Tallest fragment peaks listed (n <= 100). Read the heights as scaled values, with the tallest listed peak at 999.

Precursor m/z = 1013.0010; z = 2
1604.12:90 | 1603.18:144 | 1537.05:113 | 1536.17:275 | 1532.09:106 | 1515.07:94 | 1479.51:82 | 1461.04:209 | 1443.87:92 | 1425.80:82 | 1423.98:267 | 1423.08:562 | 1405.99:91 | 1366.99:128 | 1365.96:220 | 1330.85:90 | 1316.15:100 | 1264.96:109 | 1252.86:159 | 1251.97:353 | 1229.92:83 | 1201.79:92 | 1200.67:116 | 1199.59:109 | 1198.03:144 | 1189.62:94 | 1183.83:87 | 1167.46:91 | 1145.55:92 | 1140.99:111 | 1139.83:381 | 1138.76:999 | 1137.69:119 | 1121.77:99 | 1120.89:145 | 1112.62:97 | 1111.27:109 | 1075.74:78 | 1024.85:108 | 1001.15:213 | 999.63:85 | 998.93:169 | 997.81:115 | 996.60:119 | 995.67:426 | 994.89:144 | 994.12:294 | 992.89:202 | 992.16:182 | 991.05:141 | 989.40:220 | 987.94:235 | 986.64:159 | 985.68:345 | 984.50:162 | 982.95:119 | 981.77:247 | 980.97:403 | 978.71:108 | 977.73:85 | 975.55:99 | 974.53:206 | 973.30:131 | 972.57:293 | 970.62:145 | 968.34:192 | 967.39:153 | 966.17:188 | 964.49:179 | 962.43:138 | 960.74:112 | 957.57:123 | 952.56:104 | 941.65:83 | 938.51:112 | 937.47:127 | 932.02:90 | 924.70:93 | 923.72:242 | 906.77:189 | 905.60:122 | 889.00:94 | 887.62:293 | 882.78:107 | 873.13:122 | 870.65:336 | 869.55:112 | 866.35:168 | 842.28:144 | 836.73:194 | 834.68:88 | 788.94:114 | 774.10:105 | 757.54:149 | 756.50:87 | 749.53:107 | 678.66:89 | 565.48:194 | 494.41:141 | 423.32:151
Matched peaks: 423.32 [y3 +FEK] | 494.41 [y4 +A] | 565.48 [y5 +A] | 678.66 [y6 +L] | 749.53 [y7 +A] | 836.73 [y8 +S] | 923.72 [y9 +S] | 1024.85 [y10 +T] | 1138.76 [y11 +N] | 1251.97 [y12 +I] | 1365.96 [y13 +N] | 1423.08 [y14 +G] | 1536.17 [y15 +L] | 842.28 [y16^2 +M[Oxidation]] | 887.62 [b8] | 1461.04 [b14] | 1532.09 [b15 +A] | 1603.18 [b16 +A] | 756.50 [b7-18] | 757.54 [b7-17] | 869.55 [b8-18] | 870.65 [b8-17] | 1330.85 [b13-17] | 1443.87 [b14-17] | 906.77 [y17^2 or y9-17] | 924.70 [y9 13C] | 1139.83 [y11 13C] | 1252.86 [y12 13C] | 1366.99 [y13 13C] | 1423.98 [y14 13C] | 1537.05 [y15 13C] | 1604.12 [b16 13C]
Top candidate: VNEM[Oxidation]LGNINTSSALAAFEK
Estimated probability: 0.99
Mods: oxidation on M4
Elemental formula: C86H141N23O31S
Calculated mass: 2023.9885 Da
Cleavages seen: 14 of 18

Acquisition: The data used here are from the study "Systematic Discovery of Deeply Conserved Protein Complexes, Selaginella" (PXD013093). Species sampled: Selaginella moellendorffii. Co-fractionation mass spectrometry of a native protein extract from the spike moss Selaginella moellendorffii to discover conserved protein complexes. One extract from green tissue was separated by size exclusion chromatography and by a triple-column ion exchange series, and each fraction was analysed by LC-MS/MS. Sample details: run type: fraction series; material: green tissue; extract: native protein extract, size exclusion chromatography; fraction: SEC fraction 12. The protease here was trypsin. Tandem mass spectra were obtained on Orbitrap Fusion Lumos. The fragment scans are low resolution (about ±0.5 m/z).